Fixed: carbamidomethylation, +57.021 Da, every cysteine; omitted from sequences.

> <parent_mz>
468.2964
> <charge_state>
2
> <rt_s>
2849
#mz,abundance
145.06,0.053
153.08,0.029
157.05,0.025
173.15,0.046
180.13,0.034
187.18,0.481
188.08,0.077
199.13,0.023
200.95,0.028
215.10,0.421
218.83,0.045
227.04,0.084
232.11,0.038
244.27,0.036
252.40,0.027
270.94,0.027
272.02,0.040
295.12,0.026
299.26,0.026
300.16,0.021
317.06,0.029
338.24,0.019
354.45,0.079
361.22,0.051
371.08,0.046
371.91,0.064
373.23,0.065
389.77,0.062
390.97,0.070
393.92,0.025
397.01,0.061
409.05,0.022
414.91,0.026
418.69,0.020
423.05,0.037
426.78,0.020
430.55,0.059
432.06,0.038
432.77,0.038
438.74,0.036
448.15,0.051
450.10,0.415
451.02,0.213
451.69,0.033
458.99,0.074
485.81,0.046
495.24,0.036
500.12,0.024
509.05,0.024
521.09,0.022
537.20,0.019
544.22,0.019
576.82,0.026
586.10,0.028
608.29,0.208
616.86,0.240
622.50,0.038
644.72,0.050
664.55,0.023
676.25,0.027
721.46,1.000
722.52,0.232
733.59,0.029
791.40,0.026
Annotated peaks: 153.08 -> y1, 187.18 -> a2, 215.10 -> b2, 608.29 -> y5, 721.46 -> y6, 722.52 -> y6 M+1
ID: TLINELVK[+6.0201] (confidence 0.75); something unlisted (confidence 0.25)
Neutral mass: 934.578 Da

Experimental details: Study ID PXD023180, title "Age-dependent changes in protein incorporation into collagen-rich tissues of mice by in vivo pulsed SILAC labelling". Source species: Mus musculus. Digestion of the proteins employed trypsin. Fragmentation used: CID. Fragments were measured at unit resolution, so match them within 0.5 m/z.